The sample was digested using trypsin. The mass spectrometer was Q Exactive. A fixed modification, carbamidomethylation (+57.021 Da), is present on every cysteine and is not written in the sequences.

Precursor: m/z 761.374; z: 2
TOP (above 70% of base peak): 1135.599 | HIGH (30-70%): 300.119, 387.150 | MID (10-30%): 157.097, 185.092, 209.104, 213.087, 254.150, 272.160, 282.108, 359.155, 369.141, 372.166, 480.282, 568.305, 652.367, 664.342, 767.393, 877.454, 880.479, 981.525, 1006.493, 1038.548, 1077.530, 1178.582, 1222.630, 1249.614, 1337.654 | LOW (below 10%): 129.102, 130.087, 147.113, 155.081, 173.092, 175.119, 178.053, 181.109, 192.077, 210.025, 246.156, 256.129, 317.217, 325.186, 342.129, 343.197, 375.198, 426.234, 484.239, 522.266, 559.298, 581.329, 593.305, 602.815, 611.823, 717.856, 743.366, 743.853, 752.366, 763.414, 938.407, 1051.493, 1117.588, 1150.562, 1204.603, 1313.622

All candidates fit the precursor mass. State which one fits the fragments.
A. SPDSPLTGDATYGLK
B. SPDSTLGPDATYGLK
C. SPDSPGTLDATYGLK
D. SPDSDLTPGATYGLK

Selected: C, SPDSPGTLDATYGLK. b and y ions matched to peaks: 16 for A, 15 for B, 18 for C and 14 for D.

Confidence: 0.99
Fragment annotation: 129.102 y1-H2O+, 130.087 y1-NH3+, 147.113 y1+, 155.081 internal PG, 157.097 a2+, 185.092 b2+, 213.087 internal PD, 256.129 internal PGT, 282.108 b3-H2O+, 300.119 b3+, 317.217 y3+, 359.155 a4+, 369.141 b4-H2O+, 375.198 y7-H2O++, 387.150 b4+, 480.282 y4+, 484.239 internal PGTLD, 559.298 y11-H2O++, 568.305 y11++, 581.329 y5+, 602.815 y12-H2O++, 611.823 y12++, 652.367 y6+, 717.856 y14++, 752.366 p-H2O++, 767.393 y7+, 880.479 y8+, 981.525 y9+, 1038.548 y10+, 1117.588 y11-H2O+, 1135.599 y11+, 1222.630 y12+, 1337.654 y13+
Probably mixed in: ATVATAENVAAFEAR (2+), giving 173.092 b2+, 175.119 y1+, 246.156 y2+, 272.160 b3+, 343.197 b4+, 522.266 y4+, 593.305 y5+, 664.342 y6+, 763.414 y7+, 877.454 y8+, 1006.493 y9+, 1077.530 y10+, 1178.582 y11+, 1249.614 y12+